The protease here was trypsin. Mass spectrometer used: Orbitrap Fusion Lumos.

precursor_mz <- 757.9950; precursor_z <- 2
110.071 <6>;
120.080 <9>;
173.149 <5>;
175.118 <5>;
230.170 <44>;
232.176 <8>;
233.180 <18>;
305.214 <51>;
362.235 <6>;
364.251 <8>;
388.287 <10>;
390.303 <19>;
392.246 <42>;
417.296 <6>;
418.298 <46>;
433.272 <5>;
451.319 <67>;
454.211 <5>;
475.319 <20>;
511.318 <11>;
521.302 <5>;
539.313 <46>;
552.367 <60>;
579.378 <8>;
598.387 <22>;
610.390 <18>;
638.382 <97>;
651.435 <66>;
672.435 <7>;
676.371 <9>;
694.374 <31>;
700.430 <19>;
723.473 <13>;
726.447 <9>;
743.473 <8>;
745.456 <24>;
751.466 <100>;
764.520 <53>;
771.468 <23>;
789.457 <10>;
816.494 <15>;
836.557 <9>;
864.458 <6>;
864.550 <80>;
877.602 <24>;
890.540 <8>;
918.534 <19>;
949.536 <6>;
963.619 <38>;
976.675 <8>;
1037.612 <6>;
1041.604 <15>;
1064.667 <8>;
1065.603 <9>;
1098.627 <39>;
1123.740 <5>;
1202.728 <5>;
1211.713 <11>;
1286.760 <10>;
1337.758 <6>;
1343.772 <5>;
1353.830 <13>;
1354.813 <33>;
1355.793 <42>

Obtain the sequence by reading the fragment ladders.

The precursor ion (m/z 757.9950, charge 2+) has a neutral mass of 1513.975 Da.

y ions read from the C-terminal end; the starting point is water plus a proton (19.018):
y1 451.319: +432.301 = K(+304.21)
y2 552.367: +101.048 = T
y3 651.435: +99.068 = V
y4 764.520: +113.085 = L/I
y5 877.602: +113.082 = L/I
y6 976.675: +99.073 = V
y7 1123.740: +147.065 = F
MH+ exceeds the last y ion by 391.24, corresponding to S with the terminal +304.21

b ladder, starting at 1.007 for a proton, read from the N-terminus:
b1 392.246: +391.239 = S with the terminal +304.21
b2 539.313: +147.067 = F
b3 638.382: +99.069 = V
b4 751.466: +113.084 = L/I
b5 864.550: +113.084 = L/I
b6 963.619: +99.069 = V
b7 1064.667: +101.048 = T
Gap between the last b ion and the whole peptide (MH+, less water): 432.31 = K(+304.21)

It matches [TMTpro]-SFVIIVTK[TMTpro], which is 1513.973 Da by calculation. Note that the steps do not separate L from I.

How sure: 0.99
Matched peaks: b4 = 751.47; b3 = 638.38; b5 = 864.55; y1 = 451.32; y3 = 651.44; y2 = 552.37; y4 = 764.52; cleaved tag = 305.21; b2 = 539.31; b1 = 392.25; b6 = 963.62; y5 = 877.60; a3 = 610.39; a4 = 723.47; a2 = 511.32; a5 = 836.56; imm(F) = 120.08; a1 = 364.25; y6 = 976.68; b7 = 1064.67; b2-18 = 521.30; y7 = 1123.74